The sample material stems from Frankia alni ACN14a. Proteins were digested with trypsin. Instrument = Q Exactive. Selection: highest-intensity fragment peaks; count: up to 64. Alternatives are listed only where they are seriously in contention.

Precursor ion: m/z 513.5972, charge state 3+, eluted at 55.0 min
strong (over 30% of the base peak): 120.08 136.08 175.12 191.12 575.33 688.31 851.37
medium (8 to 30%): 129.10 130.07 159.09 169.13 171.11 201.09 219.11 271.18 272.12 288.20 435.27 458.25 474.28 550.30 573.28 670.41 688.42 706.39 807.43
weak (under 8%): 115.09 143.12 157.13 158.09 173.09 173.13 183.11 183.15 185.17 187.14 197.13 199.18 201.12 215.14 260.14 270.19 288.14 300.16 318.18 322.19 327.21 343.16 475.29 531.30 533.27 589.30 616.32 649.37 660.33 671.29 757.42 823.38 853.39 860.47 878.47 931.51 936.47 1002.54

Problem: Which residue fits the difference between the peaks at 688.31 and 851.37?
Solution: The residue mass of tyrosine (Y) is 163.06, which matches the gap of 163.06.

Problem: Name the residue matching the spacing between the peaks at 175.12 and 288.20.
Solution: With a residue mass of 113.08, leucine or isoleucine (L/I) matches the gap of 113.08.

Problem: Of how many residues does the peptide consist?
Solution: It contains 12 residues.

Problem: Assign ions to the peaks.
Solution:
y(1) +R	175.12
y(2) +L	288.20
y(3) +W	474.28
y(4) +T	575.33
y(5) +L	688.42
b(2) +RI	270.19
b(3) +G	327.21
b(4) +M	458.25
b(5) +D	573.28
b(6) +D	688.31
b(7) +Y	851.37
y(1)-NH3	158.09
y(2)-NH3	271.18
y(5)-H2O	670.41
b(6)-NH3	671.29
a(7)	823.38
internal IG-CO	143.12
internal IG	171.11
internal LT-CO	187.14
internal LT-H2O	197.13
internal LT	215.14
internal TW-CO	260.14
internal TW	288.14
imm(Y)	136.08
imm(W)	159.09

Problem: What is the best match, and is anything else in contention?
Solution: RIGMDDYLTWLR - high
Probable co-eluting peptide: AFVAEAAATGVDIFR/3 at m/z 513.27, with b(2) 219.11, b(3) 318.18, y(2) 322.19, y(3) 435.27, y(4) 550.30, b(6) 589.30, y(5) 649.37, y(6) 706.39, y(7) 807.43, y(8) 878.47